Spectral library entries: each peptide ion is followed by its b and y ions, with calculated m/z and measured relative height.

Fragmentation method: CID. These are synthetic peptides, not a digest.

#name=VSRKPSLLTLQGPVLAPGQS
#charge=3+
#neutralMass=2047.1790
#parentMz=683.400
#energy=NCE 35
          m/e rel. int. [%]    Annotation
-----------------------------------------
      234.108             1            y2
      291.130             1            y3
      328.198             1          b6++
      343.209             1            b3
      384.740             1          b7++
      388.183            29            y4
      441.282             2          b8++
      459.220             6            y5
      471.304             1            b4
      491.806             1          b9++
      548.348             4         b10++
      568.357             1            b5
      572.304             1            y6
      612.377             6         b11++
      640.888             3         b12++
      738.948             4         b14++
      768.425             1            y8
      768.473             1            b7
      795.490            29         b15++
      825.446             6            y9
      831.009           100         b16++
      853.496             1         y17++
      879.535             2         b17++
      881.557             1            b8
      908.046             6         b18++
      931.547             1         y18++
      953.505             1           y10
      972.075             6         b19++
      982.604             1            b9
     1066.589             1           y11
     1095.688             1           b10
     1167.637             1           y12
     1223.747             1           b11
     1280.721             1           y13
     1280.769             1           b12

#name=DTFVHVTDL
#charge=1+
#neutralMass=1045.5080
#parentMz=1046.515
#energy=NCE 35
          m/e rel. int. [%]    Annotation
-----------------------------------------
      348.177             1            y3
      364.150             2            b3
      447.245             1            y4
      463.219             2            b4
      584.304            30            y5
      600.278            48            b5
      683.372             6            y6
      699.346           100            b6
      800.394            30            b7
      830.441             4            y7
      915.421            53            b8
      931.488             9            y8

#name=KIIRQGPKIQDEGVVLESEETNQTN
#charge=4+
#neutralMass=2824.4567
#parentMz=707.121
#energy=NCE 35
          m/e rel. int. [%]    Annotation
-----------------------------------------
      213.815             1         b5+++
      234.108             3            y2
      242.186             1            b2
      256.189             1          b4++
      265.173             1         b7+++
      320.219             1          b5++
      355.270             1            b3
      362.167             2            y3
      388.252             1        b10+++
      397.256             1          b7++
      461.303             1          b8++
      469.609             2        b12+++
      476.210             7            y4
      511.371             1            b4
      517.845             1          b9++
      521.639             6        b14+++
      554.661            27        b15+++
      577.258            12            y5
      592.356            35        b16+++
      635.370           100        b17+++
      639.388             5         b11++
      639.430             5            b5
      664.381            50        b18+++
      732.420             2         b13++
      781.954            11         b14++
      793.504             1            b7
      822.106            14        b22+++
      824.405             5        y22+++
      831.489            39         b15++
      835.343             7            y7
      862.100             1        y23+++
      864.792            96        b23+++
      888.031            22         b16++
      899.794            41        y24+++
      921.599             1            b8
      922.375            16            y8
      952.552            11         b17++
      996.068            18         b18++
     1016.987             1         y18++
     1034.683             4            b9
     1051.417             5            y9
     1060.589             3         b19++
     1065.513             1         y19++
     1125.110             1         b20++
     1162.742             1           b10
     1164.501             2           y10
     1232.656             1         b22++
     1263.570             1           y11
     1292.646             1         y23++
     1362.638             1           y12
     1406.811             1           b12

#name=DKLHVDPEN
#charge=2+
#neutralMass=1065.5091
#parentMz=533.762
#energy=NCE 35
          m/e rel. int. [%]    Annotation
-----------------------------------------
      244.129             5            b2
      247.640             1          b4++
      262.103             1            y2
      297.174             1          b5++
      354.687             1          b6++
      357.213             4            b3
      359.156            74            y3
      403.214             1          b7++
      412.201             1          y7++
      467.735            78          b8++
      474.183            33            y4
      476.248             9          y8++
      494.272            26            b4
      573.251             7            y5
      593.341            44            b5
      708.367           100            b6
      710.310            10            y6
      805.420             2            b7
      823.394            11            y7
      934.463            13            b8
      951.489             1            y8

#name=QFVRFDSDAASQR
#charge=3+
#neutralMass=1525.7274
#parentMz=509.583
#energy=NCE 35
          m/e rel. int. [%]    Annotation
-----------------------------------------
      152.092             1          y2++
      175.119             6            y1
      195.608             1          y3++
      231.127            10          y4++
      266.156             1          b4++
      266.646             8          y5++
      276.134             3            b2
      303.178             9            y2
      324.159             3          y6++
      339.690            13          b5++
      367.675             5          y7++
      375.203             2            b3
      390.210           100            y3
      397.203             4          b6++
      425.188             1          y8++
      440.719             9          b7++
      461.247            92            y4
      498.233            96          b8++
      531.304             1            b4
      532.284            82            y5
      533.751            31          b9++
      569.270            12         b10++
      576.773            15         y10++
      612.786             5         b11++
      626.307            65         y11++
      647.311            20            y6
      676.815             4         b12++
      678.372             2            b5
      699.842             6         y12++
      734.343            65            y7
      793.399             1            b6
      849.370             2            y8
      880.431             2            b7
      995.458             1            b8
      996.438             2            y9
     1066.495             1            b9
     1137.532             1           b10
     1152.539             1           y10
     1224.564             1           b11

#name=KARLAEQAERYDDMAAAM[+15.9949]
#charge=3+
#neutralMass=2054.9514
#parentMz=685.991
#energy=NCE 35
          m/e rel. int. [%]    Annotation
-----------------------------------------
      235.166             1          b4++
      237.090             6            y2
      308.127             4            y3
      335.206             1          b6++
      356.240             1            b3
      379.165             2            y4
      399.235             1          b7++
      434.754             1          b8++
      469.325             1            b4
      499.275             1          b9++
      510.205             2            y5
      530.215             1          y9++
      540.362             2            b5
      577.325             2         b10++
      594.737             1         y10++
      625.232             2            y6
      658.857             5         b11++
      669.404             6            b6
      694.284             1         y12++
      716.371             7         b12++
      740.259             1            y7
      773.884             7         b13++
      794.324             1         y14++
      797.463             1            b7
      839.404            11         b14++
      868.500             1            b8
      874.923            38         b15++
      903.322             1            y8
      910.441            74         b16++
      928.917             1         y16++
      945.960           100         b17++
      964.435             4         y17++
      997.543             1            b9
     1059.423             1            y9
     1153.644             1           b10
     1188.466             1           y10

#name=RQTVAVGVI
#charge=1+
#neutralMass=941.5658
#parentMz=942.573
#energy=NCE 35
          m/e rel. int. [%]    Annotation
-----------------------------------------
      285.167             8            b2
      386.215             9            b3
      458.297             4            y5
      485.283            11            b4
      556.320            32            b5
      557.366             1            y6
      655.389            32            b6
      658.413             1            y7
      712.410            23            b7
      786.472             1            y8
      811.478           100            b8

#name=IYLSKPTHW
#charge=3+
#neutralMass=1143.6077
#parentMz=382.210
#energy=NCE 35
          m/e rel. int. [%]    Annotation
-----------------------------------------
      205.097             2            y1
      222.106             1          y3++
      270.632             3          y4++
      277.155            23            b2
      303.186             2          b5++
      334.679             1          y5++
      342.156             1            y2
      390.239             1            b3
      434.737           100          y7++
      443.204             1            y3
      470.766             3          b8++
      477.271             1            b4
      516.269            31          y8++
      540.257             6            y4
      605.366             1            b5
      668.352             1            y5
      702.419             1            b6
      755.383             1            y6
      868.468             1            y7

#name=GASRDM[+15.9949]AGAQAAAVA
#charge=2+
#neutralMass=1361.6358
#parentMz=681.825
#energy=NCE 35
          m/e rel. int. [%]    Annotation
-----------------------------------------
      260.160             1            y3
      331.198             1            y4
      372.199             1            b4
      402.235             1            y5
      481.211             1         b10++
      487.226             1            b5
      516.730             1         b11++
      530.293             2            y6
      552.249             9         b12++
      574.280             1         y12++
      587.767            34         b13++
      601.330             1            y7
      617.796             1         y13++
      634.261             1            b6
      637.301           100         b14++
      653.314             1         y14++
      658.352             1            y8
      705.298             2            b7
      729.389             1            y9
      762.320             1            b8
      833.357             2            b9
      876.424             1           y10
      961.416             2           b10
      991.451             1           y11
     1032.453             2           b11
     1103.490             3           b12
     1174.527             2           b13

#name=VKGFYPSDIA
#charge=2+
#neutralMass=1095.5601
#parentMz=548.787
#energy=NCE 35
          m/e rel. int. [%]    Annotation
-----------------------------------------
      203.139             5            y2
      228.171             4            b2
      285.192             1            b3
      298.166             1          b5++
      318.166             1            y3
      405.198             2            y4
      432.261            15            b4
      447.721            25          b8++
      499.253             1          y9++
      502.251            81            y5
      504.263           100          b9++
      595.324            75            b5
      665.314            23            y6
      692.377             4            b6
      779.409             4            b7
      812.383             1            y7
      869.404             9            y8
      894.436            47            b8
      997.499             1            y9
     1007.520            10            b9

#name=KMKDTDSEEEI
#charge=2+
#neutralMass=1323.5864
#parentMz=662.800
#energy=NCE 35
          m/e rel. int. [%]    Annotation
-----------------------------------------
      260.143             3            b2
      261.145             2            y2
      360.173             1          b6++
      388.238             6            b3
      390.187             2            y3
      403.689             1          b7++
      468.211             3          b8++
      503.265             7            b4
      519.230             2            y4
      532.732            11          b9++
      597.253           100         b10++
      604.312             4            b5
      606.262            25            y5
      719.339            17            b6
      721.289             1            y6
      806.371             7            b7
      822.336             5            y7
      935.414            16            b8
      937.363             2            y8
     1064.456            23            b9
     1065.458            16            y9
     1193.499             5           b10
     1196.499             9           y10